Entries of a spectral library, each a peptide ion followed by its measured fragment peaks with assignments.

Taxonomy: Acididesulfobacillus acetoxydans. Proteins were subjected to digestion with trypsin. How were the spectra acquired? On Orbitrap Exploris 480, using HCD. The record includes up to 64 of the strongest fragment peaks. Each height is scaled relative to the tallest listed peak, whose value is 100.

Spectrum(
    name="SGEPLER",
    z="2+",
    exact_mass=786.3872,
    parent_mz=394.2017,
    peaks={101.072: 3, 102.055: (39, "imm E"), 102.064: 2, 110.072: 15, 111.602: 2, 112.087: (3, "imm R-NH3"), 117.066: (12, "a2"), 120.082: 5, 129.103: 39, 130.051: 6, 130.087: 6, 136.076: 5, 145.061: (27, "b2"), 147.114: 8, 148.061: 3, 169.100: 3, 175.120: (25, "y1"), 183.150: 5, 185.166: 11, 187.072: (11, "int GE"), 199.110: 3, 199.182: 4, 200.142: 2, 209.094: 3, 213.160: 3, 225.679: 3, 226.157: 3, 240.136: 5, 244.131: 3, 246.112: (2, "a3"), 257.654: (28, "y4^2"), 270.195: 4, 274.105: (9, "b3"), 288.673: 3, 289.177: 4, 304.164: (7, "y2"), 355.282: 3, 358.174: 5, 371.156: (4, "b4"), 371.508: 3, 383.279: 10, 385.721: 9, 386.207: 4, 390.244: 3, 417.249: (13, "y3"), 439.761: 3, 440.258: 3, 453.920: 4, 454.248: 3, 454.316: 8, 472.206: 5, 472.771: 4, 497.276: (7, "y4-NH3"), 514.203: 4, 514.301: (100, "y4"), 527.325: 3, 560.332: 4, 568.356: 2, 574.369: 14, 596.340: 3, 625.337: (5, "y5-H2O"), 643.344: (7, "y5"), 700.370: (9, "y6"), 731.748: 3}
)
Certainty: 99%

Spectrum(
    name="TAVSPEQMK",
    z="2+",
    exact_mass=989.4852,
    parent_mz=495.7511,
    peaks={101.072: (12, "imm Q"), 110.072: 8, 120.081: 5, 129.103: (22, "y1-H2O"), 130.087: (4, "y1-NH3"), 136.076: 23, 143.120: (9, "int AV-CO"), 145.098: (98, "a2"), 145.113: 4, 147.114: (8, "y1"), 155.082: (5, "b2-H2O"), 159.114: (8, "int VS-CO"), 171.114: (6, "int AV"), 173.093: (98, "b2"), 173.112: 5, 175.120: 23, 187.109: (16, "int VS"), 187.145: 7, 193.098: 72, 215.141: 6, 221.093: 30, 227.141: 6, 254.152: (4, "b3-H2O"), 272.162: (18, "b3"), 278.120: 4, 278.157: (5, "y2"), 299.179: 6, 304.131: 23, 312.181: 6, 316.659: (26, "y5^2"), 322.141: 20, 347.175: 7, 355.162: (17, "int PEQ"), 359.198: (5, "b4"), 360.176: (5, "y6^2"), 375.167: 17, 376.220: 4, 382.188: 5, 385.221: 11, 388.207: (4, "y3-H2O"), 389.188: (7, "y3-NH3"), 393.180: 8, 399.211: 38, 406.216: (10, "y3"), 442.195: (10, "int SPEQ"), 481.249: 5, 486.258: 7, 486.762: 14, 487.253: 5, 492.247: 4, 498.282: 69, 535.257: (8, "y4"), 597.350: 67, 632.310: (85, "y5"), 646.353: 5, 668.388: 59, 701.342: 5, 715.345: 7, 719.343: (100, "y6"), 748.380: 5, 769.436: 57, 775.402: 20, 818.413: (65, "y7"), 889.448: (7, "y8")}
)
Certainty: 99%

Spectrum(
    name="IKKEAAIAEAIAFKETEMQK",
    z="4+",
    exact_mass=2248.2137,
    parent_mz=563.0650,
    peaks={101.072: (5, "imm Q"), 102.056: (4, "imm E"), 104.054: (3, "imm M"), 120.081: (14, "imm F"), 127.087: 3, 129.103: (30, "y1-H2O"), 130.087: (6, "y1-NH3"), 147.077: 3, 147.113: (14, "y1"), 157.134: 7, 173.094: 3, 185.130: 6, 201.088: 8, 208.109: 3, 215.140: 5, 260.198: 5, 272.126: (7, "int EAA"), 277.121: 4, 304.132: 4, 307.208: 4, 363.749: 18, 385.211: (3, "int EAAI"), 448.219: 11, 451.186: 4, 489.794: 4, 498.818: 3, 499.320: 4, 513.305: (6, "b10^2"), 520.764: (4, "y8^2"), 528.319: 7, 545.330: 4, 553.841: 67, 554.336: 100, 556.277: (11, "y9^2"), 556.986: 4, 557.303: 3, 557.989: 14, 561.304: 15, 610.839: 4, 612.824: (8, "y10^2"), 613.315: 5, 636.316: 3, 641.402: (17, "b6"), 648.341: (13, "y11^2"), 674.388: 13, 703.859: (3, "y12-H2O^2"), 704.359: (4, "y12-H2O^2 isotope"), 712.442: 6, 712.864: (10, "y12^2"), 724.423: 7, 748.382: (22, "y13^2"), 754.482: (4, "b7"), 765.352: (7, "y6"), 803.431: 10, 825.525: (3, "b8"), 848.470: 9, 893.447: (6, "y7"), 899.578: 4, 950.504: 4, 961.543: 7, 996.623: 3, 997.628: 3, 1040.515: (6, "y8"), 1111.550: (9, "y9")}
)
Certainty: 99%